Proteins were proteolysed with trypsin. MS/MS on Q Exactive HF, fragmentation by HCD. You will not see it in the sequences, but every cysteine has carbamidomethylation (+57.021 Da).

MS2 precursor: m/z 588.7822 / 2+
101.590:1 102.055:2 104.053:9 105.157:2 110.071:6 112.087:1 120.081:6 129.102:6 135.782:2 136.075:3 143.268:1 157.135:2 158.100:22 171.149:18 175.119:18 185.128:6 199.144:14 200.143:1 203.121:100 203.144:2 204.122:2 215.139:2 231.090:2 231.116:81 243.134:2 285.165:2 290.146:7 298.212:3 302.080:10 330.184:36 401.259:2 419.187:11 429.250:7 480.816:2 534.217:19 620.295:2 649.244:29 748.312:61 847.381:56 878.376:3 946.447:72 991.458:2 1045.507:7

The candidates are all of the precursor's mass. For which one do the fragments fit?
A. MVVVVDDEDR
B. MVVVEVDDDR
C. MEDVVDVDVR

A (MVVVVDDEDR).

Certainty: secure, 99%
Peak assignments: y1 = 175.12; y2 = 290.15; y3 = 419.19; y4 = 534.22; y5 = 649.24; y6 = 748.31; y7 = 847.38; y8 = 946.45; y9 = 1045.51; b2 = 231.12; b3 = 330.18; b4 = 429.25; a2 = 203.12; a4 = 401.26; internal VV-28 = 171.15; internal VV = 199.14; internal VVV = 298.21; E immonium = 102.06; M immonium = 104.05; R-17 immonium = 112.09; a2 iso1 = 204.12